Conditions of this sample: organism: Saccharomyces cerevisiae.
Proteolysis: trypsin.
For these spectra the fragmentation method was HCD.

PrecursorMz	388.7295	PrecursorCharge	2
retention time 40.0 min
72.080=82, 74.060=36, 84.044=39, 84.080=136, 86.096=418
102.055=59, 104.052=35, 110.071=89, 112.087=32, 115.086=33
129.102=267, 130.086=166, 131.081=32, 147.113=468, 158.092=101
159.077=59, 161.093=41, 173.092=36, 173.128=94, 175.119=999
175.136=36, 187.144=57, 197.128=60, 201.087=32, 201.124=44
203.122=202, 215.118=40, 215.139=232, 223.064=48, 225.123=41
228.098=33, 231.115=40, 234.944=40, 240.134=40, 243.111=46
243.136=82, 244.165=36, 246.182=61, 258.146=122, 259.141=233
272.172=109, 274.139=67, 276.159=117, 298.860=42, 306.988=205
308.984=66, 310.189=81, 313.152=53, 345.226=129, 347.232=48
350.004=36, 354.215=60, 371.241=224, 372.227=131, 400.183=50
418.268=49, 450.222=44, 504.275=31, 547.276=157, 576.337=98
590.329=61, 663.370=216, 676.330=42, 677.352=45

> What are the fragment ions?
147.113: y1 +K, 246.182: y2 +V, 347.232: y3 +T, 418.268: y4 +A, 576.337: y6 +SA, 663.370: y7 +S, 201.124: b2 +IS, 129.102: y1-H2O, 130.086: y1-NH3, 173.128: a2, 72.080: imm V, 74.060: imm T, 84.080: imm K-NH3, 86.096: imm L/I

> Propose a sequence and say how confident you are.
ISSAATVK
How sure: 99%
Not ruled out: none close

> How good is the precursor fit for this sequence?
The theoretical m/z is 388.7293, which gives an error of +0.6 ppm.

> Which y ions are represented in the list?
y1, y2, y3, y4, y6 and y7.